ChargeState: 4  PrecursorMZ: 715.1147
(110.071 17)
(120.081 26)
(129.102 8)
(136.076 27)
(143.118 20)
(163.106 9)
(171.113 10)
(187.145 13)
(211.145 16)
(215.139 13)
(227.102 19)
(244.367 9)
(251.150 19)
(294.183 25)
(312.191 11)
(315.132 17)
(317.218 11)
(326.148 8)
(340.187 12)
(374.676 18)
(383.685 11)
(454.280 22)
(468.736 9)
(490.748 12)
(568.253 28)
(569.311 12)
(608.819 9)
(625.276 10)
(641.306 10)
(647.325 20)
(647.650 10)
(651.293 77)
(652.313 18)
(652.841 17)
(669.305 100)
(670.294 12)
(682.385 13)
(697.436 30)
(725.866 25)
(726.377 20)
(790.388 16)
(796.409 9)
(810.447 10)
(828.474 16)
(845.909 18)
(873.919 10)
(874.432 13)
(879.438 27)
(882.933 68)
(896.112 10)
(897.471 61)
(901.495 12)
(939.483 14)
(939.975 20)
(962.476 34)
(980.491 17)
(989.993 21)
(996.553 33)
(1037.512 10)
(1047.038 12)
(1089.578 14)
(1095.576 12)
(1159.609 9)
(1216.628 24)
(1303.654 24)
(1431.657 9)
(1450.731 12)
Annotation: y3 (317.218), y4 (454.280), y5 (569.311), y6 (682.385), y7 (810.447), y8 (897.471), y9 (996.553), y10 (1159.609), y11 (1216.628), y11^2 (608.819), y12 (1303.654), y13 (1450.731), y13^2 (725.866), y14^2 (790.388), y16^2 (882.933), y17^2 (939.483), y18^2 (989.993), b2 (251.150), b5 (568.253), b6 (669.305), b7^2 (383.685), b8 (879.438), b9 (980.491), b9^2 (490.748), y1-H2O (129.102), y15-NH3^2 (845.909), y16-H2O^2 (873.919), y16-NH3^2 (874.432), b6-H2O (651.293), b6-H2O^2 (326.148), b7-H2O^2 (374.676), b9-H2O (962.476), a6 (641.306), internal LG-CO (143.118), internal LG (171.113), internal LT-CO (187.145), internal PL (211.145), internal LT (215.139), internal TPL-H2O (294.183), internal TPL (312.191), internal GQE (315.132), imm(H) (110.071), imm(F) (120.081), imm(Y) (136.076)
Top hit: HLMDATPLTLGQEFSGYVSQLDHGLK 99%
Formula: C127H197N33O40S; Error: +6.3 ppm; Backbone bonds with an ion: 19 of 25; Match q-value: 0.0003; Source protein: Fumarate hydratase class II (fumC, F0RAG1); Precursor neutral mass: 2856.430 Da; Cleavage: one end was not made by the enzyme; Order taken from the database: H1-L2, M3-A5, G11-Q12, G24-K26

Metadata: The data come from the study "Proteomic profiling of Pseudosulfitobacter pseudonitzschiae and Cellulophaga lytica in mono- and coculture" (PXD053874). The study's record names Cellulophaga lytica and Pseudosulfitobacter pseudonitzschiae. The sample: material: cells from agar colonies; medium: RMAR agar (1.2% agar). Cleavage enzyme: trypsin. Fragmentation: HCD; instrument: Orbitrap Exploris 480.